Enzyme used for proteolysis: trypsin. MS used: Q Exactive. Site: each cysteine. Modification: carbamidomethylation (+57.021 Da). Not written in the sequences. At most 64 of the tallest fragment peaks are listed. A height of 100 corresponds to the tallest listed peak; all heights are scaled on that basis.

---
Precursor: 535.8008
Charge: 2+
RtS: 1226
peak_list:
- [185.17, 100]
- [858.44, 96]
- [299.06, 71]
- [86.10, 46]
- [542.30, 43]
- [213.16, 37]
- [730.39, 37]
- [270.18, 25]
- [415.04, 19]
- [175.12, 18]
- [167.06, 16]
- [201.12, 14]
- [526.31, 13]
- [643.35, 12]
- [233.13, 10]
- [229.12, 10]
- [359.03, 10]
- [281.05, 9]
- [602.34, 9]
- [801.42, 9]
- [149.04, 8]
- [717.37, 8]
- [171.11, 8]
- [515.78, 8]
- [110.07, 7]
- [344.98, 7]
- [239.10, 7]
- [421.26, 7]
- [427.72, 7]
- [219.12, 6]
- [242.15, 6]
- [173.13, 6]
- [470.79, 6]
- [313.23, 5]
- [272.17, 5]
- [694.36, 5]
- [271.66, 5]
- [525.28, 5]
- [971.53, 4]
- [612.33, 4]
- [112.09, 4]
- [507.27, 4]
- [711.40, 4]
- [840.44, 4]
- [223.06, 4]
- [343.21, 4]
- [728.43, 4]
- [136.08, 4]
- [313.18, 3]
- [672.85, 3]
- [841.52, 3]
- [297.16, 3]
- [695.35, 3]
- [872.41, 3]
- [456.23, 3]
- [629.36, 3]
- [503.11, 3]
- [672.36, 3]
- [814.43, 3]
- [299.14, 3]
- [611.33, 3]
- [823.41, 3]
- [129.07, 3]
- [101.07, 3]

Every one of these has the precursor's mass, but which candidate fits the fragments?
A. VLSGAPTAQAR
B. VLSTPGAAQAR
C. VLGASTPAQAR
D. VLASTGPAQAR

Candidate C. The matched b and y ions number 5 for A, 4 for B, 10 for C and 6 for D.

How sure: 0.99
Fragment matches:
175.12: y1
542.30: y5
271.66: y5++
643.35: y6
730.39: y7
801.42: y8
858.44: y9
971.53: y10
213.16: b2
270.18: b3
525.28: y5-NH3
313.18: y6-H2O++
185.17: a2
129.07: GA internal
171.11: LG internal
242.15: LGA internal
297.16: PAQ internal
86.10: L/I immonium
101.07: Q immonium
112.09: R-NH3 immonium